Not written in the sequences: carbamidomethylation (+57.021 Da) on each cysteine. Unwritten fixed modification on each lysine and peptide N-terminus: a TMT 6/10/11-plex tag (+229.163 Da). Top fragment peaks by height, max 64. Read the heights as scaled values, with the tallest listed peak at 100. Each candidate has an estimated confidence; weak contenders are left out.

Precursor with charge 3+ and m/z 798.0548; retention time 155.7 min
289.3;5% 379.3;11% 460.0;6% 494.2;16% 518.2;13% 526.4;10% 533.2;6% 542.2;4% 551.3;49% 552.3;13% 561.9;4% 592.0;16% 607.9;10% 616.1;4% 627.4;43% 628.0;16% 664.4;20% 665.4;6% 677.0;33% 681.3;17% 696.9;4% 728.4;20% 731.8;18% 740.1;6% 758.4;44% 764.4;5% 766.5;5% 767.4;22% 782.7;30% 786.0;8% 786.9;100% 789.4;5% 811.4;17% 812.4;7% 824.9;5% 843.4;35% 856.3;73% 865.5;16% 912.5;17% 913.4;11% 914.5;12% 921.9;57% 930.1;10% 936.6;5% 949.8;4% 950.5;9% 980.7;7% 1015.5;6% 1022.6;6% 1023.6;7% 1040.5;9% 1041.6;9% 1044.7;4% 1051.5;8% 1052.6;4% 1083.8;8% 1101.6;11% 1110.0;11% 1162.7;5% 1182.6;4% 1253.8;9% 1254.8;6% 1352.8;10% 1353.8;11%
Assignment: DGSQFTADMAVQTFLGN[Deamidated]GFR
Estimated confidence: 95%
Modifications: deamidation on N17; Molecular formula: C102[13C]4H159N26[15N]O34S; Mass error: +2.4 ppm; Share of listed intensity explained: 51%; Protein match: urocanate hydratase (PAPYR_5116, A0ABQ8UQS3); Position in protein: 568-587; Observed mass: 2391.143 Da; Residues the ladder does not order: D1-T6, G18-F19
Fragment matches:
379.3  y3
494.2  y4
526.4  b8(2+)
533.2  y5-18
551.3  y5
552.3  y5 13C
592.0  b9(2+)
627.4  b10(2+)
664.4  y6
665.4  y6 13C
677.0  b11(2+)
731.8  b12-18(2+)
811.4  y7
812.4  y7 13C
856.3  b14-18(2+)
865.5  b6
912.5  y8
913.4  y8 13C
921.9  b15(2+)
936.6  b7
1015.5  y19-18(2+)
1022.6  y9-18
1040.5  y9
1051.5  b8
1052.6  b8 13C
1110.0  b19(2+)
1182.6  b9
1352.8  b11

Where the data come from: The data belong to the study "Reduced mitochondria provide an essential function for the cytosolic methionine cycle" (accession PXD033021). Sample from Paratrimastix pyriformis. Sample details: material: cells; tmt channels: differential centrifugation subcellular fractions (LOPIT). Cleaved with trypsin. The mass spectrometer used was Orbitrap Fusion, with CID as the fragmentation method. Fragments were measured at unit resolution, so match them within 0.5 m/z.